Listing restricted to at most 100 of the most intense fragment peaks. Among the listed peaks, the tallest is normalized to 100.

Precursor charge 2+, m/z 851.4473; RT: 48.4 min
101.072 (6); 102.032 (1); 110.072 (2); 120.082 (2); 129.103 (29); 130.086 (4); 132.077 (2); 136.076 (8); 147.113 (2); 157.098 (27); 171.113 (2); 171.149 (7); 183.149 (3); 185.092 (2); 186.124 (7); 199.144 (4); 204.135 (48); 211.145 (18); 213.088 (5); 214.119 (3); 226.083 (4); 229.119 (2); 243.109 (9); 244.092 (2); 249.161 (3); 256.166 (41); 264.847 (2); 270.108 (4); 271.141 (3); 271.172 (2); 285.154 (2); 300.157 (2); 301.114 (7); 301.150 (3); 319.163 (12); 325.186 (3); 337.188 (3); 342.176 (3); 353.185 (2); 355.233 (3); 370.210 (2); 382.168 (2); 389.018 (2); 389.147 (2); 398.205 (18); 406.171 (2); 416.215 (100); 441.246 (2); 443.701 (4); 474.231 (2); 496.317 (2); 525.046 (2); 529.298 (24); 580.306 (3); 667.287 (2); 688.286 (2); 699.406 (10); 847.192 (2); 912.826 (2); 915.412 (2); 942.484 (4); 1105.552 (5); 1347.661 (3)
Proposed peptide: GVVVNQYNEGLLPDGK (confidence 0.99)
Molecular formula: C75H120N20O25 | Theoretical neutral mass: 1700.8733 Da | Precursor error: +3.9 ppm | Explained intensity: 89% | Backbone bonds with an ion: 11 of 15 | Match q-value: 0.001 | Precursor neutral mass: 1700.880 Da
Marked peaks: 101.072 [imm Q], 129.103 [a2], 130.086 [y1-NH3], 136.076 [imm Y], 147.113 [y1], 157.098 [b2], 171.113 [internal GL], 171.149 [internal VV-CO], 183.149 [internal LP-CO], 185.092 [internal PD-CO], 186.124 [y2-H2O], 199.144 [internal VV], 204.135 [y2], 211.145 [internal LP], 213.088 [internal PD], 214.119 [internal VN], 226.083 [internal NE-H2O], 243.109 [internal NQ], 244.092 [internal NE], 256.166 [b3], 270.108 [internal PDG], 300.157 [internal EGL], 301.114 [internal NEG], 301.150 [y3-H2O], 319.163 [y3], 342.176 [internal VNQ], 355.233 [b4], 398.205 [y4-H2O], 406.171 [internal NQY], 416.215 [y4], 441.246 [internal VVNQ], 529.298 [y5], 580.306 [b6-NH3], 699.406 [y7], 942.484 [y9], 1105.552 [y10], 1347.661 [y12]

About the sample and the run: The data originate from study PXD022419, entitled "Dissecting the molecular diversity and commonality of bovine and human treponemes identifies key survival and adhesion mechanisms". Conditions of this sample: material: cell pellet. Digested with trypsin. MS used: Q Exactive.